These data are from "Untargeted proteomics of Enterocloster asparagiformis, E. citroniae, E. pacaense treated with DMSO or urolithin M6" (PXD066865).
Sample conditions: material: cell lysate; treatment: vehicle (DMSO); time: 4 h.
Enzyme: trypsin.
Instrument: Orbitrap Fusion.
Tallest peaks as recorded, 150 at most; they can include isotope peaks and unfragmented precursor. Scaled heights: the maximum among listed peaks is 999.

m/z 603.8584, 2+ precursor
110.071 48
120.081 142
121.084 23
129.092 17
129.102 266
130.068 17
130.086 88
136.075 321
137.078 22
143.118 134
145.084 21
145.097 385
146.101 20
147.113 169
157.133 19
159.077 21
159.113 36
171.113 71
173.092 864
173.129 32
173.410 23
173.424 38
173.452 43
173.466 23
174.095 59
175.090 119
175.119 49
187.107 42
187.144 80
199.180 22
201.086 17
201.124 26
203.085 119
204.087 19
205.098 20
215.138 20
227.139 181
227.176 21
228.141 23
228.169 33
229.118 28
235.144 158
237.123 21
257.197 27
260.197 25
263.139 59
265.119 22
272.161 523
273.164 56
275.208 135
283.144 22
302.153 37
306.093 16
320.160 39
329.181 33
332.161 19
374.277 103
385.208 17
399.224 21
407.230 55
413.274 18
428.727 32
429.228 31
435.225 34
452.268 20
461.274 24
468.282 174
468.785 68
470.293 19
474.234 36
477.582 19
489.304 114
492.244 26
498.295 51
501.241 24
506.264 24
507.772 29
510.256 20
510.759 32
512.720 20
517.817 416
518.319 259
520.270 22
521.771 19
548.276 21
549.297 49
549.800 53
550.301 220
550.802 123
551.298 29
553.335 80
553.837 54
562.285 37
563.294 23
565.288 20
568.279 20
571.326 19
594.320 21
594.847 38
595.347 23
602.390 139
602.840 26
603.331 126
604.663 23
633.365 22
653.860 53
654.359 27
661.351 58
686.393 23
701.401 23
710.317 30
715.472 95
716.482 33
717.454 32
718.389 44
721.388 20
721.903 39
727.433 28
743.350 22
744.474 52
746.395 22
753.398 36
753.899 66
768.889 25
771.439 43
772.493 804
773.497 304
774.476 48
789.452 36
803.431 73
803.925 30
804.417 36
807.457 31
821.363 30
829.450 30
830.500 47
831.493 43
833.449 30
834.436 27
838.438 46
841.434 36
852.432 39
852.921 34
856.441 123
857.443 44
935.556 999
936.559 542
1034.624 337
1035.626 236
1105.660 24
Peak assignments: y1-H2O at 129.10, y1-NH3 at 130.09, imm(Y) at 136.08, imm(Y) 13C at 137.08, internal AV-CO at 143.12, a2 at 145.10, a2 13C at 146.10, y1 at 147.11, internal AV at 171.11, b2 at 173.09, internal LL-CO at 199.18, internal LD-CO at 201.12, internal LL at 227.18, internal VK at 228.17, internal LD at 229.12, internal VY-CO at 235.14, y2-H2O at 257.20, internal VY at 263.14, b3 at 272.16, b3 13C at 273.16, y2 at 275.21, internal VYG at 320.16, y3 at 374.28, internal GLLD at 399.22, a4 at 407.23, b4 at 435.23, y8++ at 468.28, y8++ 13C at 468.79, b5-H2O at 474.23, y4 at 489.30, b5 at 492.24, y9++ at 517.82, y9++ 13C at 518.32, y10++ at 553.34, y10++ 13C at 553.84, parent-H2O++ at 594.85, parent-H2O++ 13C at 595.35, y6 at 715.47, y6 13C at 716.48, y7 at 772.49, y7 13C at 773.50, y8 at 935.56, y8 13C at 936.56, y9 at 1034.62, y9 13C at 1035.63, y10 at 1105.66
Best hit: TAVYGLLDVKK
Estimated probability: 0.99
Runners-up: none in contention
Modifications: none; Error: +0.2 ppm; Source protein: Oleate hydratase (ABID13_001978, A0A3E2VSB7); Taxon: Enterocloster citroniae; Observed mass: 1205.702 Da